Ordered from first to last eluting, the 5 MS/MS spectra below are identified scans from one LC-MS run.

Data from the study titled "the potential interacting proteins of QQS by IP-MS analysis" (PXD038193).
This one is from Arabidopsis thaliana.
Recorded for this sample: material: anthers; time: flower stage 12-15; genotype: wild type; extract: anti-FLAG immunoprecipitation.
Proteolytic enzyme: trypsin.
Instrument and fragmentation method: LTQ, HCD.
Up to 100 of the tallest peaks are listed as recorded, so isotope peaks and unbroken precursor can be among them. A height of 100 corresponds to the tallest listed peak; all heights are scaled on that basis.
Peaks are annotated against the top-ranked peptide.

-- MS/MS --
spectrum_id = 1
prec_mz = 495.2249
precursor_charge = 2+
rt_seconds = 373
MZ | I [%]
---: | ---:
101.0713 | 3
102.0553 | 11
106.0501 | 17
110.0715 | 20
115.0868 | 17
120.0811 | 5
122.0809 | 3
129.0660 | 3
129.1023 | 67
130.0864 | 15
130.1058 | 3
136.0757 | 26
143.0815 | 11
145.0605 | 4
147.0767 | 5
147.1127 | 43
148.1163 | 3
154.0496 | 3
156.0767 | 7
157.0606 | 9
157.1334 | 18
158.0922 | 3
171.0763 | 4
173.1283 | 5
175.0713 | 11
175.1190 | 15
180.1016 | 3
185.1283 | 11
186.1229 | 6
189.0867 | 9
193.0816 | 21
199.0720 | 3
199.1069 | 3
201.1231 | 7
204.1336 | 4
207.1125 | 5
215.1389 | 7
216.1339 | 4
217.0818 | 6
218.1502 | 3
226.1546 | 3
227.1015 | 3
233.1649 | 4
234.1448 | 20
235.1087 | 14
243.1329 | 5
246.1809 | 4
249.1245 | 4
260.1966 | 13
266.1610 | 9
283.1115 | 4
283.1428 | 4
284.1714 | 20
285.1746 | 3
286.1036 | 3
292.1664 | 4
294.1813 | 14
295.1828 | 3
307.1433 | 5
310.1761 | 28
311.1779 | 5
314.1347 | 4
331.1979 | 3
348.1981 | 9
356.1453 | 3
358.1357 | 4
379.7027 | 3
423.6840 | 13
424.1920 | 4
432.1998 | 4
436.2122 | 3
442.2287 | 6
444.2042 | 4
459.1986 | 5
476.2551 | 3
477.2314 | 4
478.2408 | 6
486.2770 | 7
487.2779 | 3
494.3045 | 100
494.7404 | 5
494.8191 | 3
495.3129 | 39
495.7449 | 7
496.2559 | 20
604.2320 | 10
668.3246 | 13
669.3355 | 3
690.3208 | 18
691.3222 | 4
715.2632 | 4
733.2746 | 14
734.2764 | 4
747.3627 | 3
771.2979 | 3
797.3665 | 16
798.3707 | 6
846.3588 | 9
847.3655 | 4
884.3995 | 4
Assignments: 106.0501: y1 +S, 193.0816: y2 +S, 226.1546: b2 +KP, 442.2287: b4 +ES, 668.3246: b6 +PE, 797.3665: b7 +E, 884.3995: b8 +S, 175.0713: y2-18, 102.0553: imm. E, 798.3707: b7 iso1
Sequences that fit: {"KPESPEESS": 0.90}
Error: +0.3 ppm
Share of listed intensity explained: 11%
Another precursor seems to contribute: AALEC(+57.02)C(+57.02)HK/2 at m/z 494.72, with 143.0815: b2, 147.1127: y1, 284.1714: y2, 444.2042: y3, 604.2320: y4, 733.2746: y5, 846.3588: y6

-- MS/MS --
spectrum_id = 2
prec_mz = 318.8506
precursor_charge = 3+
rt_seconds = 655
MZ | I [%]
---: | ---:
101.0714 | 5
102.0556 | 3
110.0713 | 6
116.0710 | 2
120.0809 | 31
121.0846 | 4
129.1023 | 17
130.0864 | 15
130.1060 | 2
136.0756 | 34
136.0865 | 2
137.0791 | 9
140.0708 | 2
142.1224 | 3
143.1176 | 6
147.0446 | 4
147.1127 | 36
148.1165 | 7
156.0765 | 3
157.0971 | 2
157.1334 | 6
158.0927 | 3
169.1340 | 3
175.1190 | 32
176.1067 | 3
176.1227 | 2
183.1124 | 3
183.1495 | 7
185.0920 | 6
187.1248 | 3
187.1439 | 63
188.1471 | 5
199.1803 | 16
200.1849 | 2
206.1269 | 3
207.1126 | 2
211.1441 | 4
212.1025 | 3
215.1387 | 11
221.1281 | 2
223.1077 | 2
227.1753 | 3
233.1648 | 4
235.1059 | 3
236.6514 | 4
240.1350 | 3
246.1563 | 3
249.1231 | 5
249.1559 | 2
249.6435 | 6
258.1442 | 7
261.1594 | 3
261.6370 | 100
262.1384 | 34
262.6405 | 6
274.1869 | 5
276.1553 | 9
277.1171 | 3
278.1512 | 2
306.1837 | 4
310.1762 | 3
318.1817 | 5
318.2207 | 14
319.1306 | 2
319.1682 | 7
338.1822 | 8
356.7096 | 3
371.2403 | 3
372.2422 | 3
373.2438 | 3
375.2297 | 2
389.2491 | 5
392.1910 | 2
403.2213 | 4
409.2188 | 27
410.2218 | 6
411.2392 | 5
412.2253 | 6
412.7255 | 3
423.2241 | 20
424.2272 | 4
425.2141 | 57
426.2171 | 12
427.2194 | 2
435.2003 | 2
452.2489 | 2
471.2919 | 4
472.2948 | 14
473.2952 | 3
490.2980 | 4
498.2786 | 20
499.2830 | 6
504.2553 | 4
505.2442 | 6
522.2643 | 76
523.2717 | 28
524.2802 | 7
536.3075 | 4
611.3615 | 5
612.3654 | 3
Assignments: 175.1190: y1 +R, 274.1869: y2 +V, 206.1269: y3(2+) +H, 498.2786: y4 +S, 249.6435: y4(2+), 611.3615: y5 +L, 306.1837: y5(2+), 356.7096: y6(2+) +T, 158.0927: y1-17, 412.2253: y7-18(2+), 215.1387: a2, 102.0556: imm. E, 110.0713: imm. H, 176.1227: y1 iso1, 412.7255: y7-18(2+) iso1, 499.2830: y4 iso1, 612.3654: y5 iso1
Sequences that fit: {"LETLSHVR": 0.90}
Error: +0.6 ppm
Share of listed intensity explained: 12%

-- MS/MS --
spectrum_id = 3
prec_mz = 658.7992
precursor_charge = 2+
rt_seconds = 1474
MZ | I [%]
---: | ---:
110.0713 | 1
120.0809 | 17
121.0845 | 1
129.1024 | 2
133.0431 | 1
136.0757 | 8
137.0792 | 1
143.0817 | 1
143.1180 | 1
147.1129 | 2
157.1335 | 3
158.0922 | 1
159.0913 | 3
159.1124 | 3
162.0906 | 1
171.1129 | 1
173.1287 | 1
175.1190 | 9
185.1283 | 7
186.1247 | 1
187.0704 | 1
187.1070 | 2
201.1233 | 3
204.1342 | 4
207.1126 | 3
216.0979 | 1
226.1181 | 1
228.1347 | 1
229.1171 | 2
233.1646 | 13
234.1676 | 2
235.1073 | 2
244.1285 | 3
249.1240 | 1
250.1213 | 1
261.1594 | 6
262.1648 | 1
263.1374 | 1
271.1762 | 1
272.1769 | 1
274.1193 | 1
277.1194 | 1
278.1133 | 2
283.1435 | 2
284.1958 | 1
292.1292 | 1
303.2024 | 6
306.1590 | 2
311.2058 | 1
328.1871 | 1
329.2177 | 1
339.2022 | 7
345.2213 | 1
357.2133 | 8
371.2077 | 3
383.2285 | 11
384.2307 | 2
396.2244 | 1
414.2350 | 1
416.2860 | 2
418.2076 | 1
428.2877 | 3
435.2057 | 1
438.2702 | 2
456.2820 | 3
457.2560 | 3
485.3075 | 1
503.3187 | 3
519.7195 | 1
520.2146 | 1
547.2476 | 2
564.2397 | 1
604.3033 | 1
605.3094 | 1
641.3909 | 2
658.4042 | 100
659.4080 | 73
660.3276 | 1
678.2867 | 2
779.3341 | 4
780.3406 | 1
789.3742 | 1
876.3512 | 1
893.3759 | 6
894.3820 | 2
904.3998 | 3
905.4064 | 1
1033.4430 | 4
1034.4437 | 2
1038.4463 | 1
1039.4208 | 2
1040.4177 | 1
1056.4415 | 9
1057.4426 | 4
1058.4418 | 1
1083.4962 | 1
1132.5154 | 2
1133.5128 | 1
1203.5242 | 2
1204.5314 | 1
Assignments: 175.1190: y1 +R, 306.1590: y2 +M, 435.2057: y3 +E, 564.2397: y4 +E, 678.2867: y5 +N, 779.3341: y6 +T, 893.3759: y7 +N, 1056.4415: y8 +Y, 261.1594: b2 +LF, 158.0922: y1-17, 876.3512: y7-17, 1039.4208: y8-17, 519.7195: y8-18(2+), 520.2146: y8-17(2+), 233.1646: a2, 396.2244: a3, 120.0809: imm. F, 136.0757: imm. Y, 121.0845: imm. F iso1, 137.0792: imm. Y iso1, 234.1676: a2 iso1, 262.1648: b2 iso1, 780.3406: y6 iso1, 894.3820: y7 iso1, 1040.4177: y8-17 iso1, 1057.4426: y8 iso1, 1058.4418: y8 iso2
Sequences that fit: {"LFYNTNEEMR": 0.99}
Error: -2.2 ppm
Share of listed intensity explained: 24%

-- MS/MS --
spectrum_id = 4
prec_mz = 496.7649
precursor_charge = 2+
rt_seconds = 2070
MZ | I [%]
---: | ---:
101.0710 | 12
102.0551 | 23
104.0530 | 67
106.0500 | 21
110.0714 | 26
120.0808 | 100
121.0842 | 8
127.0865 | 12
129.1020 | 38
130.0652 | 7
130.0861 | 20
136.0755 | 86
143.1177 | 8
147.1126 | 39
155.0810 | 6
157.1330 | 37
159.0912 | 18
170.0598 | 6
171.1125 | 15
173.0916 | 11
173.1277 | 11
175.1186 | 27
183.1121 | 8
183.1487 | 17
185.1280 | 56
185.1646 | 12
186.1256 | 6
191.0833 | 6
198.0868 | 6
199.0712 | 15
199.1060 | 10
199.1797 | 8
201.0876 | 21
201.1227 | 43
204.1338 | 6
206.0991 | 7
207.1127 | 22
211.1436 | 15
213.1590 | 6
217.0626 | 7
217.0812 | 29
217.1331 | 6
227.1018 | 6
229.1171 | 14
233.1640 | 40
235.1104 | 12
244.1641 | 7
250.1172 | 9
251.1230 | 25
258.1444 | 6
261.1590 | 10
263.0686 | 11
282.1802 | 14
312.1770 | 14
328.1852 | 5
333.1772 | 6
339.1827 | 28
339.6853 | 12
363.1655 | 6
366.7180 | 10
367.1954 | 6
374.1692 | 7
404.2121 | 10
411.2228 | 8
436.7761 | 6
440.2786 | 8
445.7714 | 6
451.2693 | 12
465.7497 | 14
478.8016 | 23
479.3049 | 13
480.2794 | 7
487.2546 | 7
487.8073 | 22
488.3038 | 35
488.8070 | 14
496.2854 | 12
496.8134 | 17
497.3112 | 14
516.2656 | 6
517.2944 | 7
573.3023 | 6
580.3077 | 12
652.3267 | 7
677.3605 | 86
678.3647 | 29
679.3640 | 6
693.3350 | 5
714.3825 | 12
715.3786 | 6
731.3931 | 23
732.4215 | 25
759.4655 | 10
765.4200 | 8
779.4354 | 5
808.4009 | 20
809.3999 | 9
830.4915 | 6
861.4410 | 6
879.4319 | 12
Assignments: 175.1186: y1 +R, 451.2693: y3 +YL, 580.3077: y4 +E, 677.3605: y5 +P, 339.1827: y5(2+), 808.4009: y6 +M, 879.4319: y7 +A, 185.1280: b2 +LA, 157.1330: a2, 102.0551: imm. E, 104.0530: imm. M, 136.0755: imm. Y, 339.6853: y5(2+) iso1, 678.3647: y5 iso1, 679.3640: y5 iso2, 809.3999: y6 iso1
Sequences that fit: {"LAMPEYLR": 0.99}
Error: -0.8 ppm
Share of listed intensity explained: 31%

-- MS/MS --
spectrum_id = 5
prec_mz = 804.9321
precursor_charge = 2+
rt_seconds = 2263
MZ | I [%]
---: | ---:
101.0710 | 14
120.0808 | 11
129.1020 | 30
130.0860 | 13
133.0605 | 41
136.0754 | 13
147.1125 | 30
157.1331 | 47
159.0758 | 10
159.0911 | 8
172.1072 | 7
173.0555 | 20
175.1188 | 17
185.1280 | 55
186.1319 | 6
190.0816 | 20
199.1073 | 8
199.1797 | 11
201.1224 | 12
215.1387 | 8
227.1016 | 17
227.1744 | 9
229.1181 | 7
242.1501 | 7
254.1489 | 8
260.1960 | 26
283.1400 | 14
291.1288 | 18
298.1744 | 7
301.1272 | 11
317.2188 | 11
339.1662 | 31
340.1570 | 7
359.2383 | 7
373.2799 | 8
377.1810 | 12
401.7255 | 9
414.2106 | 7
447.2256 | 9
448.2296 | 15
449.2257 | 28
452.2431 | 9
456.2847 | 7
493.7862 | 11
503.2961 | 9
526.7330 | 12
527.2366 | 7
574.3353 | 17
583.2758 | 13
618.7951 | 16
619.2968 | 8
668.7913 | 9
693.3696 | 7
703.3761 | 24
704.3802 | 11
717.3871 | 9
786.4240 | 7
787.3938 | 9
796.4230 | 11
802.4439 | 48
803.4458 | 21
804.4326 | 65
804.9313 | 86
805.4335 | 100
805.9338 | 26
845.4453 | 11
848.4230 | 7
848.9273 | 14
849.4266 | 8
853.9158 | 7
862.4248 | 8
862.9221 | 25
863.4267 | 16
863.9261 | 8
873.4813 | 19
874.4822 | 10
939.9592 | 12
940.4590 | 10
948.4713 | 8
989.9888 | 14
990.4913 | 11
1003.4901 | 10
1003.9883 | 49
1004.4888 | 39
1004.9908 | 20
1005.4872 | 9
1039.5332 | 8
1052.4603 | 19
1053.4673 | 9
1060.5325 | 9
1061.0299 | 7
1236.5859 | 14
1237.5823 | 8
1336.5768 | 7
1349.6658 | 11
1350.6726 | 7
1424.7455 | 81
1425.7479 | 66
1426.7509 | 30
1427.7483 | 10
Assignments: 147.1125: y1 +K, 260.1960: y2 +L, 373.2799: y3 +L, 693.3696: b6, 1052.4603: b9 +EDD, 526.7330: b9(2+), 583.2758: b10(2+) +I, 1236.5859: b11 +A, 618.7951: b11(2+), 1349.6658: b12 +L, 129.1020: y1-18, 130.0860: y1-17, 448.2296: b4-17, 796.4230: precursor-17(2+), 804.9313: precursor(2+), 527.2366: b9(2+) iso1, 619.2968: b11(2+) iso1, 805.4335: precursor(2+) iso1, 805.9338: precursor(2+) iso2, 1053.4673: b9 iso1, 1237.5823: b11 iso1, 1350.6726: b12 iso1
Sequences that fit: {"NPRPLDEDDIALLK": 0.90}
Error: -1.4 ppm
Share of listed intensity explained: 27%